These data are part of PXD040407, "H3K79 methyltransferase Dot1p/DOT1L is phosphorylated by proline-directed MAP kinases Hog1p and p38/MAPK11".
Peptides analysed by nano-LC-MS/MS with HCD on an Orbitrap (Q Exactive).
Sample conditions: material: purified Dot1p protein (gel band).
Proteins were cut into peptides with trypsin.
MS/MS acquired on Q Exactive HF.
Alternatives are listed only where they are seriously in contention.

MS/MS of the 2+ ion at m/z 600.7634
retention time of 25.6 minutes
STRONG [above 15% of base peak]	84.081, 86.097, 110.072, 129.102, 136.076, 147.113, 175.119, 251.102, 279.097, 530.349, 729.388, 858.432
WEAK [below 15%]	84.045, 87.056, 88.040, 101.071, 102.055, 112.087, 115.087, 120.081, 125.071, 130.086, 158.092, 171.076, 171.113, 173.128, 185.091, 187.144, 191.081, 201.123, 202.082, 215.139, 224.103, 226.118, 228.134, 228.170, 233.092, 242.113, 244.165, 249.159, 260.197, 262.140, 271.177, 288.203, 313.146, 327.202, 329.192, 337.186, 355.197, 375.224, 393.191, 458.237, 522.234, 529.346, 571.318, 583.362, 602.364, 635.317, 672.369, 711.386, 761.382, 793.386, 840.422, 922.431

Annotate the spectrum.
175.119 [y1+]; 393.191 [y3+]; 522.234 [y4+]; 635.317 [y5+]; 793.386 [y7+]; 922.431 [y8+]; 279.097 [b2+]; 158.092 [y1-NH3+]; 329.192 [y3-CH4SO+]; 458.237 [y4-CH4SO+]; 571.318 [y5-CH4SO+]; 672.369 [y6-CH4SO+]; 729.388 [y7-CH4SO+]; 858.432 [y8-CH4SO+]; 88.040 [a1+]; 251.102 [a2+]; 84.045 [immonium E-H2O]; 86.097 [immonium L/I]; 102.055 [immonium E]; 112.087 [immonium R-NH3]; 136.076 [immonium Y]

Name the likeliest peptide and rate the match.
DYEGTLEAM[Oxidation]R
Reliability: secure, 99%

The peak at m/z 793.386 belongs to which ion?
What appears at m/z 793.386 is y7+, namely the last 7 residues (GTLEAMR), charge 1+.

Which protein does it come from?
Myosin-3 (MYO3, P36006), residues 272 to 281.

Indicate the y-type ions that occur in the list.
y1, y3, y4, y5, y7 and y8.

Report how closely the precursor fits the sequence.
The calculated m/z is 600.7637, so the error is -0.5 ppm.